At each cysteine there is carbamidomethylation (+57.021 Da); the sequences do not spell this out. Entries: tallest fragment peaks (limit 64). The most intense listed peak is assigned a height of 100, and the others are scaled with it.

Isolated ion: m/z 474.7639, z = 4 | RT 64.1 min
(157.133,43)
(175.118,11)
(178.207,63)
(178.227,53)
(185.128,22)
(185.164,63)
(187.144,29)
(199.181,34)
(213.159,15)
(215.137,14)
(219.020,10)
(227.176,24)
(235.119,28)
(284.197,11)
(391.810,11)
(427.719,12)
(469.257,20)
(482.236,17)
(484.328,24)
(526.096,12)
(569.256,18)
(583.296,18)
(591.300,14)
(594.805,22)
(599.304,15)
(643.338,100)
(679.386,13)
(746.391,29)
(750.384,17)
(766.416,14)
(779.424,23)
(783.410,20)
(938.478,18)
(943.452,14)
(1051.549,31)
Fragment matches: y1 +R = 175.118; y4 +SGY = 482.236; y7 +K(gg)VD = 938.478; y8 +I = 1051.549; y9++ +H = 594.805; y10++ +P = 643.338; y12++ +VD = 750.384; b2 +LV = 213.159; b3 +A = 284.197; a2 = 185.164
Possible sequences:
#1 LVAIVDPHIK(gg)VDSGYR: near certain, 99%
Modified residues: a diglycine remnant of ubiquitin on K10
Formula: C85H138N24O25
Theoretical neutral mass: 1895.0265 Da
Bond coverage: 9 of 15
Protein's organism: Homo sapiens
Precursor neutral mass: 1895.026 Da
Order not fixed by the main ion series: L1-V2, V5-D6, K10-D12, S13-Y15

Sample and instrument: Sampled organism(s): Homo sapiens. Proteolysis was carried out with trypsin. Instrument = Orbitrap Fusion Lumos; fragmentation = HCD.